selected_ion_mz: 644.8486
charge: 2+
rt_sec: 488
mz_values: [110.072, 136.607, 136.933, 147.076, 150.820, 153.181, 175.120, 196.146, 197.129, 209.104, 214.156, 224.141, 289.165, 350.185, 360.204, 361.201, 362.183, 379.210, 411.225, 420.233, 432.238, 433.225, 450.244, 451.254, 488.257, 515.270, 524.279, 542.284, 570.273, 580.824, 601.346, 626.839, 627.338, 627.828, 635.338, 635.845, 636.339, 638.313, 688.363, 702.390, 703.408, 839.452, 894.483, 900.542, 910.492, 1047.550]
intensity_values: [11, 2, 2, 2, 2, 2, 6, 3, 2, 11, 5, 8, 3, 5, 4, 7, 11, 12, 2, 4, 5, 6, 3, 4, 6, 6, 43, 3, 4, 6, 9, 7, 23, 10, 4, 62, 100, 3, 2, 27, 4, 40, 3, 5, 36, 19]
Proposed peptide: QLHAHTLQANR
Posterior probability: 99%
Could also be: none in contention
Chemical formula: C54H89N21O16
Calculated mass: 1287.6796 Da
Precursor mass error: +2.4 ppm
Protein: Flagellar FliJ protein (SAMN02745219_01583, A0A1M6FX53)
Precursor neutral mass: 1287.683 Da
Fragment ions:
636.339	p-NH3++
635.845	p-H2O++
524.279	y9++
839.452	y7
910.492	y8
702.390	y6
1047.550	y9
379.210	b3
110.072	immonium H
362.183	b3-NH3
209.104	int(HA)
601.346	y5
224.141	b2-H2O
361.201	b3-H2O
433.225	b4-NH3
175.120	y1
488.257	y4
515.270	y9-H2O++
580.824	y10++
214.156	a2
432.238	b4-H2O
420.233	y7++
360.204	y3
570.273	b5-NH3
450.244	b4
289.165	y2
688.363	b6
411.225	y7-H2O++

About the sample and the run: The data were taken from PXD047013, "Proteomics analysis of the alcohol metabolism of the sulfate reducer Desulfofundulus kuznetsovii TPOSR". Sample species: Desulfofundulus sp. TPOSR. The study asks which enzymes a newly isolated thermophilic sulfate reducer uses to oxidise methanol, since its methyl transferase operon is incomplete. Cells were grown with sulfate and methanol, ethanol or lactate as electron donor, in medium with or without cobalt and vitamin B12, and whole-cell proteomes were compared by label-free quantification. Recorded for this sample: strain: TPOSR (DSM 110707); genome: GCF_011393055.1; material: cells; treatment: lactate (20 mM) as electron donor; time: mid-exponential phase. Proteins were cut into peptides with trypsin. Fragmentation by HCD; spectra measured on Orbitrap Exploris 480.